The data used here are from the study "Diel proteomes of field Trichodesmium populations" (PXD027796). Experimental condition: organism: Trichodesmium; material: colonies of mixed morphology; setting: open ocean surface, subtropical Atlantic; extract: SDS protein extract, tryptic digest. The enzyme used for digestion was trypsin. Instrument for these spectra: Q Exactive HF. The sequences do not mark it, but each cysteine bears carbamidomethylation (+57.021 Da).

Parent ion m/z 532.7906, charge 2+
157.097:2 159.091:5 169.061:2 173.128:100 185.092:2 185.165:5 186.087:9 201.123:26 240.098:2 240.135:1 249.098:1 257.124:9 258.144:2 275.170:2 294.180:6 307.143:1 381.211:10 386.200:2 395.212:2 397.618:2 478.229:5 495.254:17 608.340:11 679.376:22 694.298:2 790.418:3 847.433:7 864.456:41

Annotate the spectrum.
173.13 a2; 864.46 y8; 201.12 b2; 679.38 y6; 495.25 y4; 608.34 y5; 381.21 y3; 257.12 internal-GQA; 186.09 internal-GQ; 847.43 y8-17; 294.18 y2; 478.23 y4-17; 258.14 b3; 386.20 b4; 395.21 y7-18^2+; 240.14 b3-18

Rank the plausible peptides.
SLGQAINSFK
Match confidence: 99%
Not ruled out: none close

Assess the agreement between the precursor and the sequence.
Computed m/z 532.7904, giving +0.4 ppm error.

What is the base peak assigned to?
Peak at m/z 173.128, assigned a2: the first 2 residues (SL), charge 1+, minus CO.

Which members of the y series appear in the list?
y2, y3, y4, y5, y6 and y8.